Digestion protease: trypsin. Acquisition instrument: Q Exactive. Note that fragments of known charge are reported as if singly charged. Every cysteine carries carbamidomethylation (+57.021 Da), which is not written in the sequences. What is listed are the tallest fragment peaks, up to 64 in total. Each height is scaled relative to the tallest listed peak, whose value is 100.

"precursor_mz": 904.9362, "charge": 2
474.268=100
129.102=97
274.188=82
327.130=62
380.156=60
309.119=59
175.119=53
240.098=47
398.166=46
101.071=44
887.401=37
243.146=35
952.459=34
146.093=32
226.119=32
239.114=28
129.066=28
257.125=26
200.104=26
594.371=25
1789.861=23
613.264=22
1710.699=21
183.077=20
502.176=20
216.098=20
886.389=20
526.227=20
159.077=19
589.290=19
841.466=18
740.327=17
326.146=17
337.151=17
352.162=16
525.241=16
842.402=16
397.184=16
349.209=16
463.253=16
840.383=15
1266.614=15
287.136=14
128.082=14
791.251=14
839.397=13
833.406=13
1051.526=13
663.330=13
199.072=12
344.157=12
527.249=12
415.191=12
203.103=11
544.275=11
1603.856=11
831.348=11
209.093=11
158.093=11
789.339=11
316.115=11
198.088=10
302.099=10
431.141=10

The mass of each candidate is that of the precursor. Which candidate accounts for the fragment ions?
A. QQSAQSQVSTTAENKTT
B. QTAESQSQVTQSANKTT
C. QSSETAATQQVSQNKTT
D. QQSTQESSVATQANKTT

Candidate A, QQSAQSQVSTTAENKTT.

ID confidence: very strong
Peak annotations: 101.071 (a1), 203.103 (y2-H2O), 239.114 (b2-H2O), 240.098 (b2-NH3), 257.125 (b2), 287.136 (internal-QSA), 326.146 (b3-H2O), 327.130 (b3-NH3), 344.157 (b3), 349.209 (y3), 397.184 (b4-H2O), 398.166 (b4-NH3), 415.191 (b4), 463.253 (y4), 525.241 (b5-H2O), 526.227 (b5-NH3), 613.264 (b6-NH3), 663.330 (y6), 740.327 (b7-H2O), 839.397 (b8-H2O), 840.383 (b8-NH3), 952.459 (y9), 1051.526 (y10), 1266.614 (y12)